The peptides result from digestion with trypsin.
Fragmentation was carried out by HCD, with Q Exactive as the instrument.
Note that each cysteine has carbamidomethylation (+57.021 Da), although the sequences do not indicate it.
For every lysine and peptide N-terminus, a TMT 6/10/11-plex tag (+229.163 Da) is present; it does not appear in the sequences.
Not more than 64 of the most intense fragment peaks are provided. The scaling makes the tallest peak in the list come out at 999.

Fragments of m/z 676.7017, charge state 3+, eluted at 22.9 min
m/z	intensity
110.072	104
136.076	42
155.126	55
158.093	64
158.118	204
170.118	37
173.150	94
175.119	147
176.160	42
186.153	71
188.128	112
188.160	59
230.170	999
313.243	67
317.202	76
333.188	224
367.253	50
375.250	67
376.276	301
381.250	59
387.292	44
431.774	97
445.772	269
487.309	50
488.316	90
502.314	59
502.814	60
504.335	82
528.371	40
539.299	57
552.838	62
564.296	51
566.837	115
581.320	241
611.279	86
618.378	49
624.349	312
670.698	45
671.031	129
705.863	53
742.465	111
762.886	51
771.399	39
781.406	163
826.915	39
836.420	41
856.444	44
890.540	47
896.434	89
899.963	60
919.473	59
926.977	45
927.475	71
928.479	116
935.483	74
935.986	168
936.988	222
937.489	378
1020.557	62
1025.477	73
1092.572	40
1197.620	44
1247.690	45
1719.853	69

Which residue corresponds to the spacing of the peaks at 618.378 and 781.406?
The gap amounts to 163.028; the matching residue is methionine (M) with dioxidation at residue mass 163.030.

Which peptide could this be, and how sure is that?
SSKELEDM[+31.9898]NQK 0.90

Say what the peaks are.
tag ion (230.170) | b1 (317.202) | y1 (376.276) | b3(2+) (381.250) | b4(2+) (445.772) | y2-NH3 (487.309) | b5(2+) (502.314) | b5(2+)+i (502.814) | y2 (504.335) | b6(2+) (566.837) | y3 (618.378) | b7(2+) (624.349) | precursor-H2O(3+) (670.698) | precursor-NH3(3+) (671.031) | b8(2+) (705.863) | b9(2+) (762.886) | y4 (781.406) | b10(2+) (826.915) | y10(2+) (856.444) | b4 (890.540) | y5 (896.434) | y6 (1025.477) | b7 (1247.690)

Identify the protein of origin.
Troponin I, fast skeletal muscle (Tnni2, P13412), residues 89 to 99.